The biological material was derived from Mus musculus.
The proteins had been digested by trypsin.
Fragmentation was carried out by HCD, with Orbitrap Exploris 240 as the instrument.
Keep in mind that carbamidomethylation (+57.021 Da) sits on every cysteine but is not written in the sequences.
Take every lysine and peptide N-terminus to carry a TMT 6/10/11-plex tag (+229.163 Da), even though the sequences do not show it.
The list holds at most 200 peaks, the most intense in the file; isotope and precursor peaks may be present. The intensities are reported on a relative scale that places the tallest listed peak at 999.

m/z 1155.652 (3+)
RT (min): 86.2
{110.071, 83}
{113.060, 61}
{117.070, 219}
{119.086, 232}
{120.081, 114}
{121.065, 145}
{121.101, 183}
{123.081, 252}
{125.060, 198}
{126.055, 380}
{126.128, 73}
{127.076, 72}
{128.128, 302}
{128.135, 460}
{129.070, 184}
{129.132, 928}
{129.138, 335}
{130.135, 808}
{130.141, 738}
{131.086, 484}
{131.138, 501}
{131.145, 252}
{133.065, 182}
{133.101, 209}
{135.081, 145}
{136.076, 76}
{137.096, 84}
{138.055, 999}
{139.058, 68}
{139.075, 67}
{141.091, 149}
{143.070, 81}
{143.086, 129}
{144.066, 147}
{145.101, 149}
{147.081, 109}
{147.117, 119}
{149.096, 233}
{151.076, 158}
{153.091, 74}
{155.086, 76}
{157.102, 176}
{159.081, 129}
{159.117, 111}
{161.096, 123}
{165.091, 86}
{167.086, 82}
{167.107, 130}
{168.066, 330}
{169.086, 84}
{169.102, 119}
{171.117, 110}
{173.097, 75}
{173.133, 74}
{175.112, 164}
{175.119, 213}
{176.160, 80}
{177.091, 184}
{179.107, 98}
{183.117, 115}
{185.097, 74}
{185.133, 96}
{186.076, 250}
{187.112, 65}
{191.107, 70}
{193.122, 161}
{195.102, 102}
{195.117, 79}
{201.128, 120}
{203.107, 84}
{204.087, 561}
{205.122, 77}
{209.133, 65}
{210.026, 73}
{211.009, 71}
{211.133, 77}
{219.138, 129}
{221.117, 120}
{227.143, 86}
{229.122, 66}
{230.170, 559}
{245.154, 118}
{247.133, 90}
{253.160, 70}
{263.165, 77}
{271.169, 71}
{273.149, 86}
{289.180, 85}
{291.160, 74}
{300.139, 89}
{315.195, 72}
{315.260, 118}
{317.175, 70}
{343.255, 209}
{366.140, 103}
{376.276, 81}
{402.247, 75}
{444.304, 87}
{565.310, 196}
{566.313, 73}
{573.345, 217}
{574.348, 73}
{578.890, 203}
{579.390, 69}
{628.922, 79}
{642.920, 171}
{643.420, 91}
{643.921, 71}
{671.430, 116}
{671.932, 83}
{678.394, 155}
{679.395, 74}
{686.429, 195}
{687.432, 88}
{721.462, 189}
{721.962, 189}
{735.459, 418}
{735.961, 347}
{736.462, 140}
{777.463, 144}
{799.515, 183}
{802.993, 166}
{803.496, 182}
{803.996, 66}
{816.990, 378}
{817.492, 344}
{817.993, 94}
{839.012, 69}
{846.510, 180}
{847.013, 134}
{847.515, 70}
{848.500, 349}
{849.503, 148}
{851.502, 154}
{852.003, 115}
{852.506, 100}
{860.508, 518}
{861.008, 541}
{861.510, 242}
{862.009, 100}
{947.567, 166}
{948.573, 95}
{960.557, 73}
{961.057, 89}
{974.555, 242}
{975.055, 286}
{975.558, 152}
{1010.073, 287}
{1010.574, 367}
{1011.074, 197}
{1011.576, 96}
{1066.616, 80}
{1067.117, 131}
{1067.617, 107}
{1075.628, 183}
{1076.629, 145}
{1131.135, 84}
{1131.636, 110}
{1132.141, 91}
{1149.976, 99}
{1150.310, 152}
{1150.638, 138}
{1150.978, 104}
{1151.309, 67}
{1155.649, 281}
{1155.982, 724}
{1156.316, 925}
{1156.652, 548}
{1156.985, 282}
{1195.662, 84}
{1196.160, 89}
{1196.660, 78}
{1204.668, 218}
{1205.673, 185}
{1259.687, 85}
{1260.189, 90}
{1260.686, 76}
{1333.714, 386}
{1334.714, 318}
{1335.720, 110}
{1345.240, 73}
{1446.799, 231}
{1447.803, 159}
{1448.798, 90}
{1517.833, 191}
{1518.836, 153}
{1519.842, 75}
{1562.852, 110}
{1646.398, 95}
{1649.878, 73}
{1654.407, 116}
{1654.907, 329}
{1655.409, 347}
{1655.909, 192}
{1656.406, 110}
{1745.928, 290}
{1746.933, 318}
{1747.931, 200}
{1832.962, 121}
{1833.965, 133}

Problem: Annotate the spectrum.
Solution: reporter (126.128), reporter (128.128), reporter (128.135), reporter (129.132), reporter (129.138), reporter (130.135), reporter (130.141), reporter (131.138), reporter (131.145), Y immonium (136.076), y1 (175.119), cleaved tag (230.170), int. PMA (300.139), a1 (315.260), b1 (343.255), y4 (402.247), b2 (444.304), y5 (565.310), y5+i (566.313), b3 (573.345), b3+i (574.348), b6²⁺ (578.890), b6²⁺+i (579.390), b7²⁺ (642.920), b7²⁺+i (643.420), b7²⁺+2i (643.921), b8²⁺ (671.430), b8²⁺+i (671.932), y6 (678.394), y6+i (679.395), b4 (686.429), b4+i (687.432), b9²⁺ (735.459), b9²⁺+i (735.961), b9²⁺+2i (736.462), y7 (777.463), b5 (799.515), b10²⁺ (816.990), b10²⁺+i (817.492), b10²⁺+2i (817.993), y8 (848.500), y8+i (849.503), b11-H2O²⁺ (851.502), b11-H2O²⁺+i (852.003), b11-H2O²⁺+2i (852.506), b11²⁺ (860.508), b11²⁺+i (861.008), b11²⁺+2i (861.510), b11²⁺+3i (862.009), y9 (947.567), y9+i (948.573), b13²⁺ (974.555), b13²⁺+i (975.055), b13²⁺+2i (975.558), b14²⁺ (1010.073), b14²⁺+i (1010.574), b14²⁺+2i (1011.074), b14²⁺+3i (1011.576), b15²⁺ (1066.616), b15²⁺+i (1067.117), b15²⁺+2i (1067.617), y10 (1075.628), y10+i (1076.629), b16²⁺ (1131.135), b16²⁺+i (1131.636), b16²⁺+2i (1132.141), precursor-NH3³⁺ (1149.976), precursor-NH3³⁺+i (1150.310), precursor-NH3³⁺+2i (1150.638), precursor-NH3³⁺+3i (1150.978), precursor³⁺ (1155.649), precursor³⁺+i (1155.982), precursor³⁺+2i (1156.316), precursor³⁺+3i (1156.652), b17²⁺ (1195.662), b17²⁺+i (1196.160), b17²⁺+2i (1196.660), y11 (1204.668), y11+i (1205.673), b18²⁺ (1259.687), b18²⁺+i (1260.189), b18²⁺+2i (1260.686), y12 (1333.714), y12+i (1334.714), y12+2i (1335.720), y13 (1446.799), y13+i (1447.803), y13+2i (1448.798), y14 (1517.833), y14+i (1518.836), y14+2i (1519.842), y16 (1745.928), y16+i (1746.933), y16+2i (1747.931), y17 (1832.962), y17+i (1833.965)

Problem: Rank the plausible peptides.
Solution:
1) LTELLKQGQYSPMAIEEQVAVIYAGVR	confident